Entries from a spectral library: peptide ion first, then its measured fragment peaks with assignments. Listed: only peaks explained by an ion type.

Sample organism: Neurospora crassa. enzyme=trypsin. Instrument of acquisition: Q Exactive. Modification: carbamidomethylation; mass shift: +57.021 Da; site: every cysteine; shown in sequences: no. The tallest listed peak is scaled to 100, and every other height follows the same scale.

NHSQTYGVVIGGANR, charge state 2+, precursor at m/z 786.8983
110.0720 <26> immonium H
175.1180 <16> y1
216.0980 <4> SQ internal
224.1140 <13> a2
235.0820 <59> b2-NH3
252.1090 <100> b2
321.1290 <11> b3-H2O
322.1140 <12> b3-NH3
339.1400 <17> b3
474.2410 <18> y5
587.3240 <19> y6
686.3930 <18> y7
842.4870 <29> y9
1005.5450 <33> y10
1106.5900 <33> y11
1217.6300 <4> y12-NH3
1234.6440 <22> y12
1321.6890 <44> y13
Probability: 0.99

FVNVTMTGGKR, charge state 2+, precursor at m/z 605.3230
104.0530 <4> immonium M
120.0810 <100> immonium F
175.1190 <28> y1
186.1240 <31> GK internal
201.1230 <4> VT internal
214.1190 <19> VN internal
219.1490 <84> a2
247.1440 <32> b2
297.1570 <5> NVT-H2O internal
315.1650 <4> NVT internal
361.1860 <30> b3
417.2570 <10> y4
518.3040 <19> y5
649.3450 <31> y6
733.3680 <7> y7-NH3
750.3920 <87> y7
849.4590 <26> y8
946.4770 <14> y9-NH3
963.5030 <64> y9
1062.5720 <4> y10
Probability: 0.99